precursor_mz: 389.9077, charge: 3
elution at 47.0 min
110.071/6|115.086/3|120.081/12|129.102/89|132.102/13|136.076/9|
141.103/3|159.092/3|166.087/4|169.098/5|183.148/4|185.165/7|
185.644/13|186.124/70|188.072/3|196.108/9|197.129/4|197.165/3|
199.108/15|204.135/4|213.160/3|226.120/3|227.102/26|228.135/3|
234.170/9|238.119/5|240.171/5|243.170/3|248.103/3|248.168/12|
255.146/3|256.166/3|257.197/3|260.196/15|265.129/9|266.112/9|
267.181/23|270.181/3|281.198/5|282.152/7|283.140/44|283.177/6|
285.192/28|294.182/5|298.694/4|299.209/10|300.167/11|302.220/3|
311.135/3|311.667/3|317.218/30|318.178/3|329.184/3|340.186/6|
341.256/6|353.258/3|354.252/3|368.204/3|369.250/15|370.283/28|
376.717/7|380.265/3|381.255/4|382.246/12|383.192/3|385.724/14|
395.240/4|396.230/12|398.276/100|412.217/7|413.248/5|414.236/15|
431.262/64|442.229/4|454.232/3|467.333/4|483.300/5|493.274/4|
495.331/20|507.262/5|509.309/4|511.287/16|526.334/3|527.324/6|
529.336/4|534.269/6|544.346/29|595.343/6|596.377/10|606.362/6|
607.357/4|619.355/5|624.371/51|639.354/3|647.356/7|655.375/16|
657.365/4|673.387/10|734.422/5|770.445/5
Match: GKVIPELNGKL, about even, 50% / GKVLPELNGKL, about even, 50%
Leucine and isoleucine cannot be told apart here.
Peak identities (best match): 132.10 [y1+], 169.10 [b2-NH3+], 185.17 [int(VI-CO)], 186.12 [b2+], 199.11 [int(PE-CO)], 213.16 [int(VI)], 227.10 [int(PE)], 228.14 [int(LN)], 243.17 [y2-NH3+], 248.17 [b5++], 257.20 [a3+], 260.20 [y2+], 267.18 [b3-H2O+], 285.19 [b3+], 299.21 [y3-H2O+], 300.17 [int(NGK)], 317.22 [y3+], 340.19 [int(IPE)], 341.26 [int(KVI)], 370.28 [a4+], 376.72 [y7-H2O++], 380.27 [b4-H2O+], 385.72 [y7++], 398.28 [b4+], 413.25 [y4-H2O+], 414.24 [y4-NH3+], 431.26 [y4+], 454.23 [int(PELN)], 467.33 [a5+], 495.33 [b5+], 527.32 [y5-NH3+], 544.35 [y5+], 596.38 [a6+], 606.36 [b6-H2O+], 624.37 [b6+], 655.38 [y6-H2O+], 673.39 [y6+], 770.45 [y7+]

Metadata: Organisms in this study: Escherichia coli and Homo sapiens. The study asks whether proteasome-derived peptides act as antimicrobial defense peptides and how proteasome composition changes during bacterial infection. A549 lung epithelial cells were infected with Salmonella enterica for 1 or 4 hours in triplicate and analysed by whole-cell shotgun proteomics, peptidomics of proteasome-derived peptides (MAPP) and proteasome pull-down proteomics. The sample: strain: A549; material: cells. Keep in mind that nobody digested this sample with a protease before measuring it. Instrument = Orbitrap Exploris 480; fragmentation = HCD.